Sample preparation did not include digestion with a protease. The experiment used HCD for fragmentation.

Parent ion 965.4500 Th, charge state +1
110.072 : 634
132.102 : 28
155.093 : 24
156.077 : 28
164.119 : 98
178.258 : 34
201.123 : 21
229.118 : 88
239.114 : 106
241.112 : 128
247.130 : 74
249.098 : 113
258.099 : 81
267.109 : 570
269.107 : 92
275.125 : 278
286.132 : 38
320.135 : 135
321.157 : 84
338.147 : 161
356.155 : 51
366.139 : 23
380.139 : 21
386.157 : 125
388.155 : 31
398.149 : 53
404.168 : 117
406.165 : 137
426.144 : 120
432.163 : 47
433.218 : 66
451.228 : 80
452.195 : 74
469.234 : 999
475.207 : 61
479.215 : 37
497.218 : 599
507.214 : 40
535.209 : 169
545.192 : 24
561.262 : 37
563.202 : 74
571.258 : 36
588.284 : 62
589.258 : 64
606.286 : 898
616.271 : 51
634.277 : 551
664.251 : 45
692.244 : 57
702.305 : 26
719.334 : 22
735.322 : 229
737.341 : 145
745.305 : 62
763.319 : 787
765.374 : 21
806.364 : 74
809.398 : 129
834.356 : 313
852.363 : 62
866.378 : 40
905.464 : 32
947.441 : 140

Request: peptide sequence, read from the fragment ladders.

Converting the precursor at m/z 965.4500 (1+) to neutral mass gives 964.443 Da.

Reading from the C-terminal end, the y series starts at water plus a proton (19.018):
y1 132.102: +113.084 = L/I
y 737.341: +605.239 = a gap of unknown composition
y 866.378: +129.037 = E
Remainder from the last y ion to MH+: 99.07 = V

b series, reading in from the N-terminus, initial value a proton (1.007):
b2 229.118: +228.111 = a gap that fits D + L/I, or E + V, or M + P (order open)
b4 497.218: +268.100 = a gap that fits H + M (order open)
b5 634.277: +137.059 = H
b6 763.319: +129.042 = E
b7 834.356: +71.037 = A
From the end of the b ladder to the whole peptide (MH+, less water): 113.08 = L/I

Reading, N- to C-terminus: VE[gap 268.100]HEAL (unresolved stretches are given as masses). Leu and Ile weigh the same, so both are written L.

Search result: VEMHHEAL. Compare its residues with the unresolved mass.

268.100 Da is MH, whose residues add up to 268.099.
Calculated mass 964.444 Da; observed 964.443 Da.

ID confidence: firm, 99%
Labelled peaks: 132.102 = y(1) | 737.341 = y(6) | 866.378 = y(7) | 229.118 = b(2) | 497.218 = b(4) | 634.277 = b(5) | 763.319 = b(6) | 834.356 = b(7) | 451.228 = y(4)-H2O | 588.284 = y(5)-H2O | 719.334 = y(6)-H2O | 616.271 = b(5)-H2O | 745.305 = b(6)-H2O | 201.123 = a(2) | 735.322 = a(6) | 806.364 = a(7) | 947.441 = precursor-H2O | 239.114 = internal HE-CO | 241.112 = internal MH-CO | 247.130 = internal HH-CO | 249.098 = internal HE-H2O | 267.109 = internal HE | 269.107 = internal MH | 275.125 = internal HH | 320.135 = internal HEA-H2O | 338.147 = internal HEA | 380.139 = internal EMH-H2O | 386.157 = internal HHE-H2O | 398.149 = internal EMH | 404.168 = internal HHE | 406.165 = internal MHH | 475.207 = internal HHEA | 535.209 = internal EMHH | 110.072 = H immonium